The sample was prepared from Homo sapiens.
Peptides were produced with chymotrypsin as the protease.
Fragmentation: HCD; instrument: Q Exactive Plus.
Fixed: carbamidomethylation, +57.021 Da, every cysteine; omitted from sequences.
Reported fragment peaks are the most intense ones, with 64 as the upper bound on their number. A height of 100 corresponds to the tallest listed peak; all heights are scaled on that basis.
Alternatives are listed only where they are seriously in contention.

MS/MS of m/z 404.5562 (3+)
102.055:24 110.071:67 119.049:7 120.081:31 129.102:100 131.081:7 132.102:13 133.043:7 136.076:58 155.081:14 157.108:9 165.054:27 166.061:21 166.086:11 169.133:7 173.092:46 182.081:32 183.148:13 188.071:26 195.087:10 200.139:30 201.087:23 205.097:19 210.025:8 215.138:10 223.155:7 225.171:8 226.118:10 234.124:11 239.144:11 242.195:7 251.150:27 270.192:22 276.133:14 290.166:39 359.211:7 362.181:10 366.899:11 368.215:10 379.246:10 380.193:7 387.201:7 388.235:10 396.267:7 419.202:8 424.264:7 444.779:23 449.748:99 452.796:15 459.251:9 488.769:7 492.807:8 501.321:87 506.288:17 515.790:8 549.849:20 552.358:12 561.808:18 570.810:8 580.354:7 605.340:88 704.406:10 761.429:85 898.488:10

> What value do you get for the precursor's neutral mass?
1210.647 Da, found by subtracting 1.00728 from the m/z and multiplying the difference by 3.

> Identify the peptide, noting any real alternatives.
AEIHGVPRGLY
Est. probability: 0.99

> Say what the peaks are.
102.055 Imm-E; 110.071 Imm-H; 136.076 Imm-Y; 173.092 a2; 182.081 y1; 195.087 int(HG); 201.087 b2; 223.155 int(IH-CO); 226.118 b4 2+; 251.150 int(IH); 362.181 int(EIH-H2O); 380.193 int(EIH); 424.264 int(PRGL); 449.748 y8 2+; 459.251 b9 2+; 506.288 y9 2+; 515.790 b10 2+; 561.808 y10-H2O 2+; 570.810 y10 2+; 605.340 y5; 704.406 y6; 761.429 y7; 898.488 y8

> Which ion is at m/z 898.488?
m/z 898.488 is labelled y8, which refers to the last 8 residues (HGVPRGLY), charge 1+.

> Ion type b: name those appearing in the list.
b2, b4, b9 and b10.

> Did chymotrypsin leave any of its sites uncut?
1 found, after L10.